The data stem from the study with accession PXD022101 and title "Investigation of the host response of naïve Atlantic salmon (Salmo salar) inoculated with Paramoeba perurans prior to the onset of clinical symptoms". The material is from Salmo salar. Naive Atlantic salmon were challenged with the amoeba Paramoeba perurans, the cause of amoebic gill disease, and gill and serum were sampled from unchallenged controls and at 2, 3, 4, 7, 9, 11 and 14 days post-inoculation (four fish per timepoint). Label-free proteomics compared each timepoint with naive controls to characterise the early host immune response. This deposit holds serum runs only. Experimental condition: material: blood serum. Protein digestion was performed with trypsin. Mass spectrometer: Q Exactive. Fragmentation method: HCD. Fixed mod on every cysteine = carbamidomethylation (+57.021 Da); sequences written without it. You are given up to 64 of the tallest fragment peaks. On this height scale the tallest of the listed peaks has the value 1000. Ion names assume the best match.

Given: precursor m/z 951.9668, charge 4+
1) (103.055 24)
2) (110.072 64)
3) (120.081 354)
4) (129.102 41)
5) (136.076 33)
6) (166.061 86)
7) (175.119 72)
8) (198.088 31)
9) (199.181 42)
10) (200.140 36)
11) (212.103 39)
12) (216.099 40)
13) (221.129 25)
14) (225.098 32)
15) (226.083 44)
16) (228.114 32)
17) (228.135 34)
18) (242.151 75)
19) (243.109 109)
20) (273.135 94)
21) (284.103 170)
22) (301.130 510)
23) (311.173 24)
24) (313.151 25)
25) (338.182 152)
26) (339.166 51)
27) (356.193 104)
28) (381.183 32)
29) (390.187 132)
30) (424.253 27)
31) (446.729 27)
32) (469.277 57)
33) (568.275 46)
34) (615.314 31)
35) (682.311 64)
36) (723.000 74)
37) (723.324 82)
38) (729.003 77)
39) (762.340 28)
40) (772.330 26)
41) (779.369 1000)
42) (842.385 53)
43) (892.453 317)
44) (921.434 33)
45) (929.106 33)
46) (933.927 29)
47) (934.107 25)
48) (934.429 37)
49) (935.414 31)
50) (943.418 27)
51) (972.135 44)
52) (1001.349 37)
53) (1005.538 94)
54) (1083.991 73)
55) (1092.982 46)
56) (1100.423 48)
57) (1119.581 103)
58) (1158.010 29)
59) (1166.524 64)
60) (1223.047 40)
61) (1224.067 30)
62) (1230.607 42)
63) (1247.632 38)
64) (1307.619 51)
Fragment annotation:
* 175.119 = y1 +R
* 338.182 = y2 +Y
* 568.275 = y4 +TE
* 682.311 = y5 +N
* 779.369 = y6 +P
* 390.187 = y6++
* 892.453 = y7 +L
* 446.729 = y7++
* 1005.538 = y8 +L
* 1119.581 = y9 +N
* 1247.632 = y10 +Q
* 301.130 = b2 +YH
* 1001.349 = b9
* 1100.423 = b10 +V
* 842.385 = b15++
* 1092.982 = b21++
* 729.003 = b21+++
* 1166.524 = b22++ +F
* 1223.047 = b23++ +L
* 934.107 = b26+++ +LQN
* 762.340 = y6-NH3
* 381.183 = y6-H2O++
* 1230.607 = y10-NH3
* 615.314 = y10-H2O++
* 1083.991 = b21-H2O++
* 1158.010 = b22-NH3++
* 273.135 = a2
* 198.088 = internal TN-H2O
* 200.140 = internal LN-CO
* 212.103 = internal PN
* 216.099 = internal TN
* 228.135 = internal LN
* 242.151 = internal LQ
* 243.109 = internal QN
* 313.151 = internal PNT
* 356.193 = internal LQN
* 469.277 = internal LLQN
* 110.072 = immonium H
* 120.081 = immonium F
* 136.076 = immonium Y
Interpretation: YHPGSNDDDVKELNVGGATNTFLLQNLLPNTEYR (probable)
Modified residues: none; Elemental formula: C166H254N46O57; Theoretical neutral mass: 3803.8391 Da; Precursor mass error: -0.3 ppm; Backbone bonds with an ion: 16 of 33; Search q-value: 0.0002; Taxon: Salmo salar; Observed mass: 3803.838 Da; Order not shown by the fragments: Y1-H2, P3-D9, K11-V15, G16-T21, T31-E32